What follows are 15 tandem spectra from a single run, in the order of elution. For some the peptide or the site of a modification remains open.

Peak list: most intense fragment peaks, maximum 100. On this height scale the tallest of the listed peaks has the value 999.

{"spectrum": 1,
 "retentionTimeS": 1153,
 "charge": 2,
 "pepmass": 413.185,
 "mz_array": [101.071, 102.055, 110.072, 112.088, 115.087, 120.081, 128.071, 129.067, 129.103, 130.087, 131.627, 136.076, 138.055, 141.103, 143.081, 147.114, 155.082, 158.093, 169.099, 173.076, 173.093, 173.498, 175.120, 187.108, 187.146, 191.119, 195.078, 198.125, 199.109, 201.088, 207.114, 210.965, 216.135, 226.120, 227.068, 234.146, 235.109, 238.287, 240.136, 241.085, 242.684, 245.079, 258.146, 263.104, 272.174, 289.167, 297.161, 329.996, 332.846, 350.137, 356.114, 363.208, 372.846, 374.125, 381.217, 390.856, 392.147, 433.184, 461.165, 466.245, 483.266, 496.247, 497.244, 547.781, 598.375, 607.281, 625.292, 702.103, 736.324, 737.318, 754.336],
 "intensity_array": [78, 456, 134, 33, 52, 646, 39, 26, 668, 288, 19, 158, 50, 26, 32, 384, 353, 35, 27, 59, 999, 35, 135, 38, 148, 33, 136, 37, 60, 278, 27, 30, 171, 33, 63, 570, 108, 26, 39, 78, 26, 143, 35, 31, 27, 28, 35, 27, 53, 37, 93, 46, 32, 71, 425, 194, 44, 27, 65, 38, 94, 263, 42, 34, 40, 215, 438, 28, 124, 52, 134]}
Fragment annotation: 147.114 -> y1 | 234.146 -> y2 | 381.217 -> y3 | 496.247 -> y4 | 625.292 -> y5 | 754.336 -> y6 | 201.088 -> b2 | 129.103 -> y1-H2O | 130.087 -> y1-NH3 | 216.135 -> y2-H2O | 363.208 -> y3-H2O | 607.281 -> y5-H2O | 736.324 -> y6-H2O | 737.318 -> y6-NH3 | 173.093 -> a2 | 207.114 -> int(FS-CO) | 227.068 -> int(ED-H2O) | 235.109 -> int(FS) | 245.079 -> int(ED) | 263.104 -> int(DF) | 350.137 -> int(DFS) | 356.114 -> int(EED-H2O) | 374.125 -> int(EED) | 392.147 -> int(EDF) | 102.055 -> immonium E | 120.081 -> immonium F
Candidate: AEEDFSK - confident

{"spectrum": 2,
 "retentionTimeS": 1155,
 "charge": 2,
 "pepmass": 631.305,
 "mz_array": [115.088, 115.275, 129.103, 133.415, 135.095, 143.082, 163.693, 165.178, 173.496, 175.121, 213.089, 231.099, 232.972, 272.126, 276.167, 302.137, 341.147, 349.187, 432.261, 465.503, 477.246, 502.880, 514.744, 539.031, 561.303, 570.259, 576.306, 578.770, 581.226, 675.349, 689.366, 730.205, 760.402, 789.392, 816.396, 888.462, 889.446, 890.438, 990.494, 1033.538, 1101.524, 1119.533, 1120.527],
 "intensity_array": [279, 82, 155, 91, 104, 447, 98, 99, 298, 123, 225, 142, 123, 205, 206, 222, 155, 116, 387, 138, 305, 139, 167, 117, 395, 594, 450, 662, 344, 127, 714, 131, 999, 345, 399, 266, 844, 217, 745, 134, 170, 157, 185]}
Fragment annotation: 175.121 -> y1 | 276.167 -> y2 | 432.261 -> y4 | 561.303 -> y5 | 689.366 -> y6 | 760.402 -> y7 | 889.446 -> y8 | 990.494 -> y9 | 1119.533 -> y10 | 143.082 -> b2 | 272.126 -> b3 | 1101.524 -> y10-H2O | 115.088 -> a2 | 213.089 -> int(ET-H2O) | 231.099 -> int(ET) | 302.137 -> int(AET) | 1120.527 -> y10 iso1
Candidate: AAETEAQEGVTR - confident

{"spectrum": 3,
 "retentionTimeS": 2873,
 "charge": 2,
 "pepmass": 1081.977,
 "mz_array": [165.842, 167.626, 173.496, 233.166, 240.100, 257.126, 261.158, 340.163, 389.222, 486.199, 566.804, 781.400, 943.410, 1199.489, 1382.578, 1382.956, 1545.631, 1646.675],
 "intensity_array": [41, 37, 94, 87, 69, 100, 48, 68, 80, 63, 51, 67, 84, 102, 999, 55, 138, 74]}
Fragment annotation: 1382.578 -> y12 | 1545.631 -> y13 | 1646.675 -> y14 | 261.158 -> b2 | 389.222 -> b3 | 781.400 -> b6 | 943.410 -> y16-NH3++ | 233.166 -> a2 | 257.126 -> int(QQ)
Candidate: FIQQTYPSGGEEQAQYC(cm)R - probable

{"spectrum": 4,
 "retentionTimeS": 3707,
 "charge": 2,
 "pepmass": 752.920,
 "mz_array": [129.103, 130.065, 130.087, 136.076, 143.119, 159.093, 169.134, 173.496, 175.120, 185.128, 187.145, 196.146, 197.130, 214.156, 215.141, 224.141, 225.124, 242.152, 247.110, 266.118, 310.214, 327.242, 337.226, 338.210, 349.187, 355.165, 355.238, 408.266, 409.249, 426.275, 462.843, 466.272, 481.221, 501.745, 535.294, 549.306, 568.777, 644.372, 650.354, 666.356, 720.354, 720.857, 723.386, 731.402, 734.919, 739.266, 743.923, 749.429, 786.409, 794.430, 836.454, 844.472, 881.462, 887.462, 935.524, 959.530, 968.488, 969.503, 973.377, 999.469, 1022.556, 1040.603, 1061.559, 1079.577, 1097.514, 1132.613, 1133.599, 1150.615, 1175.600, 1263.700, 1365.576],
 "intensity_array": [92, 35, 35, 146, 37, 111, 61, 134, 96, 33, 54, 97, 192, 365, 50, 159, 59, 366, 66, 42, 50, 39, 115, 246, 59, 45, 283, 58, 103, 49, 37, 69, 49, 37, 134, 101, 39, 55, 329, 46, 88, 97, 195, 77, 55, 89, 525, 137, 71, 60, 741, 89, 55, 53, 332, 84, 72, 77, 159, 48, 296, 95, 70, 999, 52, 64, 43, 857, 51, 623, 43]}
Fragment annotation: 175.120 -> y1 | 349.187 -> y3 | 549.306 -> y5 | 650.354 -> y6 | 749.429 -> y7 | 836.454 -> y8 | 935.524 -> y9 | 1022.556 -> y10 | 1079.577 -> y11 | 1150.615 -> y12 | 1263.700 -> y13 | 242.152 -> b2 | 355.238 -> b3 | 426.275 -> b4 | 1061.559 -> y11-H2O | 1132.613 -> y12-H2O | 1133.599 -> y12-NH3 | 224.141 -> b2-H2O | 225.124 -> b2-NH3 | 337.226 -> b3-H2O | 338.210 -> b3-NH3 | 408.266 -> b4-H2O | 409.249 -> b4-NH3 | 466.272 -> b5-NH3 | 214.156 -> a2 | 327.242 -> a3 | 743.923 -> p-H2O++
Candidate: QLLAGSVSVTSLSSR - confident

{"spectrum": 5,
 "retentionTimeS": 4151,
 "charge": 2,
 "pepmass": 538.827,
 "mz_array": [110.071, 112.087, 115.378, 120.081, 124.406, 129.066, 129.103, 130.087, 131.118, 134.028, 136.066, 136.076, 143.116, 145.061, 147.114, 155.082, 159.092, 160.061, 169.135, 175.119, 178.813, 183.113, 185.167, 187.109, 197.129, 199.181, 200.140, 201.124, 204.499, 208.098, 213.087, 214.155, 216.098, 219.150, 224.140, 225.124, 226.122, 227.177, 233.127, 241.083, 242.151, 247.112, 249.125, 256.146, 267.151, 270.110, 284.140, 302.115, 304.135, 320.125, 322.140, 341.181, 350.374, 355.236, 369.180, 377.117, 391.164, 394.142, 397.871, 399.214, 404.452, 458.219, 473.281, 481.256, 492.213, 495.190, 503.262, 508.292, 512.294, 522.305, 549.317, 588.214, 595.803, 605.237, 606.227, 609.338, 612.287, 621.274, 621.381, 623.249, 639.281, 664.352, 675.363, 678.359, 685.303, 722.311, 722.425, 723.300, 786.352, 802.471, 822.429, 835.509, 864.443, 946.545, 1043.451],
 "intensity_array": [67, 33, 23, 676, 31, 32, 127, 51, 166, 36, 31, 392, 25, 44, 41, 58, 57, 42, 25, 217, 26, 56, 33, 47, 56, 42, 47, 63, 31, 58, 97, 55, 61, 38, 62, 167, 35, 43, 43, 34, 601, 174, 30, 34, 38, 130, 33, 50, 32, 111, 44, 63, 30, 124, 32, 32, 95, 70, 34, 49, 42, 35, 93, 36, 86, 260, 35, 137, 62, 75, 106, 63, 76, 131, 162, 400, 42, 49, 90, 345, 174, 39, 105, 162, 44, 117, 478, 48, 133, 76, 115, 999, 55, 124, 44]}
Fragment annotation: 175.119 -> y1 | 508.292 -> y4 | 609.338 -> y5 | 722.425 -> y6 | 835.509 -> y7 | 242.151 -> b2 | 355.236 -> b3 | 946.545 -> y8-NH3 | 473.281 -> y8-H2O++ | 224.140 -> b2-H2O | 225.124 -> b2-NH3 | 214.155 -> a2 | 322.140 -> int(TGY) | 112.087 -> immonium R-NH3 | 136.076 -> immonium Y
Candidate: LQILTGYLR - confident

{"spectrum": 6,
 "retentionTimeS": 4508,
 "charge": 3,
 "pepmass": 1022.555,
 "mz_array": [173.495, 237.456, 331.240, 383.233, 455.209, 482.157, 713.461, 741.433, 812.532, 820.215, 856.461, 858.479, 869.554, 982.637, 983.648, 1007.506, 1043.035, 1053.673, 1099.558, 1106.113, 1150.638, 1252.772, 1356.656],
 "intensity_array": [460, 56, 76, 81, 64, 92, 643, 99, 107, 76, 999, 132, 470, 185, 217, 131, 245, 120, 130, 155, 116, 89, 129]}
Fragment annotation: 331.240 -> y3 | 713.461 -> y7 | 812.532 -> y8 | 869.554 -> y9 | 982.637 -> y10 | 1053.673 -> y11 | 1252.772 -> y13 | 741.433 -> b7 | 856.461 -> b8 | 383.233 -> int(PLAT) | 983.648 -> y10 iso1
Candidate: RPSSSILDPPVSSGTASSSAQALGVPLATIAK - probable

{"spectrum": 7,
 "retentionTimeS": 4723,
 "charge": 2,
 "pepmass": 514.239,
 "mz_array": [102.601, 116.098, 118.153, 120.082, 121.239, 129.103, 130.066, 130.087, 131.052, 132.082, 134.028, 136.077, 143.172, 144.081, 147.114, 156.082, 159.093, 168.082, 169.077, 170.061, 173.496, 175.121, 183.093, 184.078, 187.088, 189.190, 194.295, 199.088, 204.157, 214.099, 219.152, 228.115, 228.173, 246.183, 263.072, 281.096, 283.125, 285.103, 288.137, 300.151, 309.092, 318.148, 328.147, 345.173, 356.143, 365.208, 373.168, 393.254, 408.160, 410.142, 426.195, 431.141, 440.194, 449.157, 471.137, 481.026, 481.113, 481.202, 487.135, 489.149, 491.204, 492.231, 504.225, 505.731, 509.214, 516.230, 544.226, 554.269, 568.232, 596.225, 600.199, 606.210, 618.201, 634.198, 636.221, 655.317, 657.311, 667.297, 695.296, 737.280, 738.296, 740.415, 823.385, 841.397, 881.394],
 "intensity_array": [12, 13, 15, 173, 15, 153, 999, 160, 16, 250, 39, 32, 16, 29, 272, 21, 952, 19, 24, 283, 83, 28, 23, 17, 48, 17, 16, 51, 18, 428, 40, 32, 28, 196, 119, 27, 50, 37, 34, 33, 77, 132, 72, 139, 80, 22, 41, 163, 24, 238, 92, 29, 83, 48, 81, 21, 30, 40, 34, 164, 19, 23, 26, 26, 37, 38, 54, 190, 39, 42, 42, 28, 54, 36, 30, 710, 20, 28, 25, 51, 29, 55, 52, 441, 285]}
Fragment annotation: 147.114 -> y1 | 246.183 -> y2 | 393.254 -> y3 | 554.269 -> y4 | 655.317 -> y5 | 841.397 -> y6 | 373.168 -> b2 | 129.103 -> y1-H2O | 130.087 -> y1-NH3 | 228.173 -> y2-H2O | 823.385 -> y6-H2O | 345.173 -> a2 | 505.731 -> p-NH3++ | 408.160 -> int(C(cm)FV) | 410.142 -> int(TC(cm)F) | 509.214 -> int(TC(cm)FV) | 596.225 -> int(WTC(cm)F) | 120.082 -> immonium F | 159.093 -> immonium W
Candidate: WWTC(cm)FVK - confident

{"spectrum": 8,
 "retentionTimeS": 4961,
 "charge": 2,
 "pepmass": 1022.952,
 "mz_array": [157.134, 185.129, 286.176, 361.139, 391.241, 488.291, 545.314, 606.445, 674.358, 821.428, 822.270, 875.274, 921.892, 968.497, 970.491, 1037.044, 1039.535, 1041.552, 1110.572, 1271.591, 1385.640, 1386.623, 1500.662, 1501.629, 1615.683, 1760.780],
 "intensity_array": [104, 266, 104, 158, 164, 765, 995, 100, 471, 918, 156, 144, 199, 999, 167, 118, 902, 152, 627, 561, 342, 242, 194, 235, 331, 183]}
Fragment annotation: 391.241 -> y3 | 488.291 -> y4 | 545.314 -> y5 | 674.358 -> y6 | 821.428 -> y7 | 968.497 -> y8 | 1039.535 -> y9 | 1110.572 -> y10 | 1271.591 -> y11 | 1385.640 -> y12 | 1500.662 -> y13 | 1615.683 -> y14 | 185.129 -> b2 | 286.176 -> b3 | 921.892 -> y17-H2O++ | 157.134 -> a2 | 361.139 -> int(TGSD)
Candidate: LATGSDDNC(cm)AAFFEGPPFK - confident

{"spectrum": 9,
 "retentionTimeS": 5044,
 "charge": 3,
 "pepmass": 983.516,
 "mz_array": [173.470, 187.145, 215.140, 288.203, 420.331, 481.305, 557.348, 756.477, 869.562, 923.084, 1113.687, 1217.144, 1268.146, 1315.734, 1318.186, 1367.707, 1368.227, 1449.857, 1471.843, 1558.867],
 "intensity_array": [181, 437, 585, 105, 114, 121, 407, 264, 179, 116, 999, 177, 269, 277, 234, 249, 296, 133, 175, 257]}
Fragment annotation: 288.203 -> y2 | 756.477 -> y6 | 869.562 -> y7 | 1113.687 -> y9 | 557.348 -> y9++ | 1315.734 -> y11 | 1471.843 -> y13 | 1558.867 -> y14 | 1217.144 -> y22++ | 1318.186 -> y24++ | 1367.707 -> y25++ | 215.140 -> b2 | 187.145 -> a2
Candidate: TLVTTGYSTEHSISGVSDPFLQVQILR - probable

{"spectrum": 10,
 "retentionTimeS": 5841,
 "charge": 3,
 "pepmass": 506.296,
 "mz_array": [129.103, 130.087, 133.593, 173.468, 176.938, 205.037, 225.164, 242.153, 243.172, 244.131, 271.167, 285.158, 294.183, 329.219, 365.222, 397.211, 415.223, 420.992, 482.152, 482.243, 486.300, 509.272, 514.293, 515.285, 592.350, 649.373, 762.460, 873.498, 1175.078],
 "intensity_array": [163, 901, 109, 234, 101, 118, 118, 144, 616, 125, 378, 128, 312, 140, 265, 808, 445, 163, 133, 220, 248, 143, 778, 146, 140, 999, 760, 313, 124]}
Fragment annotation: 415.223 -> y7++ | 329.219 -> b3 | 129.103 -> y1-H2O | 130.087 -> y1-NH3 | 486.300 -> y4-NH3
Candidate: KSIFVLPNDDLKK - possible

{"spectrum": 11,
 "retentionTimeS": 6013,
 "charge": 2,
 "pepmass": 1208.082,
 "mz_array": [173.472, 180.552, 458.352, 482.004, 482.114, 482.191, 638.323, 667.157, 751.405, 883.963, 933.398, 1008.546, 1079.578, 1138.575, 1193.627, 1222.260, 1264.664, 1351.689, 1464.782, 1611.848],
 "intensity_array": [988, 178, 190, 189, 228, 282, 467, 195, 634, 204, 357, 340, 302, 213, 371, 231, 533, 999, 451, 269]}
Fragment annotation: 638.323 -> y5 | 751.405 -> y6 | 1008.546 -> y9 | 1079.578 -> y10 | 1193.627 -> y11 | 1264.664 -> y12 | 1351.689 -> y13 | 1464.782 -> y14 | 1611.848 -> y15 | 933.398 -> b8-H2O
Candidate: LTEDDETFLSANASAVLSQFEK - probable

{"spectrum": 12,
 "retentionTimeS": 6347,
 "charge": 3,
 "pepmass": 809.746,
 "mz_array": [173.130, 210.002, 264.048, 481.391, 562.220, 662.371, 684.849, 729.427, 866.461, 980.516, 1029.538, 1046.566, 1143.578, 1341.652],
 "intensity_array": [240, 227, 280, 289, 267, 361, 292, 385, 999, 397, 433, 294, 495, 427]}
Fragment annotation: 662.371 -> y6 | 866.461 -> y8 | 1029.538 -> y9 | 1143.578 -> y10 | 173.130 -> a2
Candidate: TVDIGVVTAEDALNYGFSGVMLR - possible

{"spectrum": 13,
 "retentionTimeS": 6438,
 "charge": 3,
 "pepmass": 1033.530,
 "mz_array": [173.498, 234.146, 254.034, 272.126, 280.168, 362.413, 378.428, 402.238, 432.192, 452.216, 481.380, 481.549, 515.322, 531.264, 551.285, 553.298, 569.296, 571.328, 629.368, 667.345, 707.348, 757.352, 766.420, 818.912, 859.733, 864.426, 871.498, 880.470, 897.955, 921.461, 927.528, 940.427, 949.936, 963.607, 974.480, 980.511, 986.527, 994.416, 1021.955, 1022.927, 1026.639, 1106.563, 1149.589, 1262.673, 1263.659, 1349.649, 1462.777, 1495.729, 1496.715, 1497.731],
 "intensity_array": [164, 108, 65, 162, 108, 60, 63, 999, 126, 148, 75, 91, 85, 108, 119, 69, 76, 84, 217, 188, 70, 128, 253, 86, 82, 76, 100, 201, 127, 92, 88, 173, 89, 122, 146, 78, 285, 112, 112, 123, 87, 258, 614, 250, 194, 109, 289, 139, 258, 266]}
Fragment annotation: 234.146 -> y2 | 402.238 -> y4 | 515.322 -> y5 | 629.368 -> y6 | 871.498 -> y8 | 986.527 -> y9 | 1149.589 -> y10 | 1262.673 -> y11 | 1462.777 -> y13 | 667.345 -> b6 | 766.420 -> b7 | 880.470 -> b8 | 1106.563 -> b10 | 432.192 -> int(PGYN) | 531.264 -> int(PGYNV)
Candidate: VYGSFLVNPEPGYNVSLLYDLENLPASK - probable

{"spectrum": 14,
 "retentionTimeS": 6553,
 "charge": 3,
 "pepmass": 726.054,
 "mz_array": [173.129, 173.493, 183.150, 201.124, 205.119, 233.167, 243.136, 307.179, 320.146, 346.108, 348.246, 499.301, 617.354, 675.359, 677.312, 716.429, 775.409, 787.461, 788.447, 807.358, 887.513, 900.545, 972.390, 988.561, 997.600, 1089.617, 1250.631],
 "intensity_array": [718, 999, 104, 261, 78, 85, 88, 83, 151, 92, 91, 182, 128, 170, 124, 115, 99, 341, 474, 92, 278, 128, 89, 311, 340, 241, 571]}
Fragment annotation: 617.354 -> y5 | 716.429 -> y6 | 787.461 -> y7 | 900.545 -> y8 | 997.600 -> y9 | 499.301 -> y9++ | 677.312 -> b6 | 807.358 -> b7-NH3
Candidate: MNFANVFIGANPLAVDLLEK - probable

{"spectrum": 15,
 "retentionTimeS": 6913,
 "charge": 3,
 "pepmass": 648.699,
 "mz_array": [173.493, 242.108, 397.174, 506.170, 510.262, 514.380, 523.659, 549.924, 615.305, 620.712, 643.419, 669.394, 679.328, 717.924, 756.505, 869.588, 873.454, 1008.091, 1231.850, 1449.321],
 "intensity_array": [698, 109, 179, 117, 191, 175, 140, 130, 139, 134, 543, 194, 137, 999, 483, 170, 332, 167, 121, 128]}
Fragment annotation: 514.380 -> y4 | 643.419 -> y5 | 756.505 -> y6 | 869.588 -> y7 | 669.394 -> y12++ | 717.924 -> y13++ | 397.174 -> b4 | 510.262 -> b5
Candidate: SDPPLPPGGQELLELLLR - probable

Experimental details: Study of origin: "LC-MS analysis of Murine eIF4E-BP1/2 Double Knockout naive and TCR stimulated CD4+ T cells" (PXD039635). The sample under study is from Mus musculus. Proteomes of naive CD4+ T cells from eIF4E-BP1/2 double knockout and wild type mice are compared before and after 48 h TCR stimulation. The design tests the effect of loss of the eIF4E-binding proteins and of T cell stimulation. Sample conditions: material: CD4+ T cells. Enzyme used for proteolysis: trypsin. What were the spectra measured on? Orbitrap Fusion.